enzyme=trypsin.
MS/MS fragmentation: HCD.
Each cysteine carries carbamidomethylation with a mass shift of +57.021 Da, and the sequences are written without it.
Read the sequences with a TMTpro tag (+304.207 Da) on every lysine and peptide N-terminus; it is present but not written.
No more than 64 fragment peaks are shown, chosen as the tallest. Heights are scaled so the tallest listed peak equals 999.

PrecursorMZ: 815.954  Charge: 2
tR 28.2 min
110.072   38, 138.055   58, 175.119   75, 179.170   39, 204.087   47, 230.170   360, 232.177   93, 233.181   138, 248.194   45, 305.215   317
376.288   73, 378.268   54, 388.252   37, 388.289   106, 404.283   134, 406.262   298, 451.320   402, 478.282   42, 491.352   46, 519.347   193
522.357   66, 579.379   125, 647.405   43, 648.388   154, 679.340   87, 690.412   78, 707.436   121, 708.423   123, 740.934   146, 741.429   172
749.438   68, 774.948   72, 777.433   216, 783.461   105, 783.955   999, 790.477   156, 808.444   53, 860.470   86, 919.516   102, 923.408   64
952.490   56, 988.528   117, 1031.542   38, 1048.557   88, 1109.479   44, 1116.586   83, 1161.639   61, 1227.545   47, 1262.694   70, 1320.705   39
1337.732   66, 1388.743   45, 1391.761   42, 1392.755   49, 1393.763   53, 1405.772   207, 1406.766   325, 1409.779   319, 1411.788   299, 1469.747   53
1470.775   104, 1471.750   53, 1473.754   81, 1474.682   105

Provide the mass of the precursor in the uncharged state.
Evaluating 2 × (m/z − 1.00728) gives 1629.893 Da.

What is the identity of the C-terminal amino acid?
The residue is lysine (K).

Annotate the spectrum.
305.22 (cleaved tag); 378.27 (a1); 406.26 (b1); 451.32 (y1); 491.35 (a2); 519.35 (b2); 579.38 (y2); 648.39 (b3); 690.41 (y3-NH3); 707.44 (y3); 749.44 (a4); 777.43 (b4); 783.96 (prec-CH4SO²⁺); 790.48 (y4-CH4SO); 860.47 (b5-CH4SO); 919.52 (y5-CH4SO); 988.53 (b6-CH4SO); 1048.56 (y6-CH4SO); 1116.59 (b7-CH4SO); 1161.64 (y7-CH4SO)

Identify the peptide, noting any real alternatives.
#1 TIQ[Deamidated]EM[Oxidation]QQK (prob. 98%)

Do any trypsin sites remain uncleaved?
Missed cleavages: none.